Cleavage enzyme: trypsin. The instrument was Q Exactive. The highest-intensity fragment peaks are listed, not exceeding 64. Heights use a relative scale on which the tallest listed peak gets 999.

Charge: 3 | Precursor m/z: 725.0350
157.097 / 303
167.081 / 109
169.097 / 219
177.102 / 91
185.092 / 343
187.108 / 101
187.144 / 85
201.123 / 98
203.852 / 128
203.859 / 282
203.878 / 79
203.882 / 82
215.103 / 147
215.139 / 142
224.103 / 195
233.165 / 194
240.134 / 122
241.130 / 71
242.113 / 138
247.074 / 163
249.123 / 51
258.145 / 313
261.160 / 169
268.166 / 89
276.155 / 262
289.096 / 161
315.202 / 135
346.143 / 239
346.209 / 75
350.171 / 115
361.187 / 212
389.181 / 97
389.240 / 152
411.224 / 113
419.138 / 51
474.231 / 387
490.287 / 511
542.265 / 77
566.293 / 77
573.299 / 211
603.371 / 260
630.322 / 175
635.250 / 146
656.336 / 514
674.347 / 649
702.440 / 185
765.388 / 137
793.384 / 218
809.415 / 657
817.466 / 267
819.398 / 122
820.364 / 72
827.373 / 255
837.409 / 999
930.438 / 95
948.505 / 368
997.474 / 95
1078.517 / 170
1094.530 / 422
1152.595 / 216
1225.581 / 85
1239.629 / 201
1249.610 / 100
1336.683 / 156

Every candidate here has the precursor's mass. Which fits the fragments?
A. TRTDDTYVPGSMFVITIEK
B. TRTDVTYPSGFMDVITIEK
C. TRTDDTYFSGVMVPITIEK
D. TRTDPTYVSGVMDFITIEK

Answer: B
A count of matched b and y ions gives 6 for A, 16 for B, 5 for C and 8 for D.

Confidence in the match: almost certain
Ion assignments:
b7 837.409
a7 809.415
b6 674.347
b6-H2O 656.336
y4 490.287
b4 474.231
y8 948.505
internal-PS 185.092
y2-H2O 258.145
internal-PS-CO 157.097
y7 817.466
y2 276.155
y5 603.371
internal-MDV 346.143
y10 1152.595
b5 573.299
y11 1239.629
internal-PSG-H2O 224.103
y6 702.440
b10 1078.517
internal-MD 247.074
y12 1336.683
y3 389.240
internal-DV 215.103
internal-PSGFMD 635.250
internal-IT 215.139
internal-PSG 242.113
b7-H2O 819.398
internal-PS-H2O 167.081
internal-DV-CO 187.108
internal-VT 201.123
internal-PSGF 389.181
b11 1225.581
internal-IT-CO 187.144
b2-NH3 241.130